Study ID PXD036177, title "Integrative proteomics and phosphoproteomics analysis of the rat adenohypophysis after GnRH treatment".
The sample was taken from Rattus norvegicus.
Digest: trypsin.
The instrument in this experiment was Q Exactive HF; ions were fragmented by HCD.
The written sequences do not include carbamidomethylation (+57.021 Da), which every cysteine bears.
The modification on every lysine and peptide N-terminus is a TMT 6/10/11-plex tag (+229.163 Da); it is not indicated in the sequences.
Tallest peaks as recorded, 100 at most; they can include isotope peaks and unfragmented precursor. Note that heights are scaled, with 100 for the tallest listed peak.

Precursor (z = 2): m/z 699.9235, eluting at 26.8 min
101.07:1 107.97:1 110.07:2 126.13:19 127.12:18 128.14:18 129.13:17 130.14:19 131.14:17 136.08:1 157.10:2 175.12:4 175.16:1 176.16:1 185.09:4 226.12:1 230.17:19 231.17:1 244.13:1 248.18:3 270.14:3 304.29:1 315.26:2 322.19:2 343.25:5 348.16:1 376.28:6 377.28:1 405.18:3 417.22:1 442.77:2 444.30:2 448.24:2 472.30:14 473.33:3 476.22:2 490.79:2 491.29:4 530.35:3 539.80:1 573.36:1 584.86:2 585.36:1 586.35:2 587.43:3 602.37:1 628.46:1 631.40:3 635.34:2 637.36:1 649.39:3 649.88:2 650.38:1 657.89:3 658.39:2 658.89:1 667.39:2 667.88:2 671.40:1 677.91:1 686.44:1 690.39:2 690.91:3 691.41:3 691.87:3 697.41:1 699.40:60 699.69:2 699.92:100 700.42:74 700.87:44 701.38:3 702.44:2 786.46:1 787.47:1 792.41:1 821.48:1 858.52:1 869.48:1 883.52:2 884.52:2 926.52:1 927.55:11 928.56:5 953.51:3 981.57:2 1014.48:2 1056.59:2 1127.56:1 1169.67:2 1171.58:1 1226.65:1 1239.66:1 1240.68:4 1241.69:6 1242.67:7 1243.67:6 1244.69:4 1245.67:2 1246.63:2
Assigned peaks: 126.13 tag reporter, 127.12 tag reporter, 128.14 tag reporter, 129.13 tag reporter, 130.14 tag reporter, 131.14 tag reporter, 226.12 internal PGA, 230.17 tag ion, 231.17 tag ion M+1, 244.13 internal AAT, 315.26 a1, 343.25 b1, 376.28 y1, 377.28 y1 M+1, 444.30 a2, 472.30 b2, 473.33 y2, 530.35 y3, 631.40 y4, 690.91 precursor-H2O^2, 691.41 precursor-H2O^2 M+1, 697.41 b5, 699.92 precursor^2, 700.42 precursor^2 M+1, 702.44 y5, 926.52 b8, 927.55 y8, 928.56 y8 M+1, 1056.59 y9
Plausible peptides:
#1 LEPGAATGPK (confident)
Modifications: only the fixed ones
Monoisotopic mass: 1397.8284 Da
Intensity explained: 60%
Bonds covered: 7 of 9
Protein: Phosphatidylinositol transfer protein, membrane-associated 2 (Pitpnm2, A0A8I6AUE0)
Precursor neutral mass: 1397.832 Da
Residues the ladder does not order: P3-A5